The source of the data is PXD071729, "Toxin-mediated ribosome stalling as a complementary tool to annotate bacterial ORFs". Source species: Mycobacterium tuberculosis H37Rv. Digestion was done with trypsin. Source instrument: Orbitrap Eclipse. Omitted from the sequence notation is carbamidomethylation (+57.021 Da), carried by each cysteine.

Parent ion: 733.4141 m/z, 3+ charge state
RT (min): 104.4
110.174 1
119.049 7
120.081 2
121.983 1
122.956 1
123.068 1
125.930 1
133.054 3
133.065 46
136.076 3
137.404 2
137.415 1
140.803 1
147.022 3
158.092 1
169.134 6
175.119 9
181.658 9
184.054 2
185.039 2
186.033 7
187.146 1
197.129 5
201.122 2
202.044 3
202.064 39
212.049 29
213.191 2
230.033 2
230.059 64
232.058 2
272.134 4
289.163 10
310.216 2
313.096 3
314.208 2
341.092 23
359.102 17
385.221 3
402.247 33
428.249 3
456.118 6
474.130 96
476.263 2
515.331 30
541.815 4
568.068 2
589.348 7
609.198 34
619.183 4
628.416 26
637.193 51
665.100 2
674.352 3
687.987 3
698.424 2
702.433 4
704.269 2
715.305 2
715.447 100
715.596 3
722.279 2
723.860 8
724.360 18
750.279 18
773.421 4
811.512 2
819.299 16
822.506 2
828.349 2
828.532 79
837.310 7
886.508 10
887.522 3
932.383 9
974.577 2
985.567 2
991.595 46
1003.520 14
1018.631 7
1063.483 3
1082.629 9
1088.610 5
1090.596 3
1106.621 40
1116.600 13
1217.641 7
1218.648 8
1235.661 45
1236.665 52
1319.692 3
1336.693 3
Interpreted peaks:
428.25	y4
674.35	y6 +VM(+15.99)
773.42	y7 +V
886.51	y8 +I
985.57	y9 +V
1082.63	y10 +P
541.82	y10++
476.26	b5
589.35	b6 +L
702.43	b7 +I
1003.52	b10 +EDG
1116.60	b11 +L
822.51	y8-CH4SO
1018.63	y10-CH4SO
1088.61	a11
Top hit: HGPIALIEDGLPVIVVM(+15.99)PSPK [probable]
Modifications: oxidation on M17 | Elemental formula: C101H168N24O28S | Intensity explained: 8% | Backbone bonds with an ion: 10 of 20 | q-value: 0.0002 | Source protein: Glutamine--fructose-6-phosphate aminotransferase [isomerizing] (glmS, P9WN49) | Location: 516-536 | Organism: Mycobacterium tuberculosis | Residues whose order the peaks leave open: H1-A5, E8-G10, V16-M17, P18-K21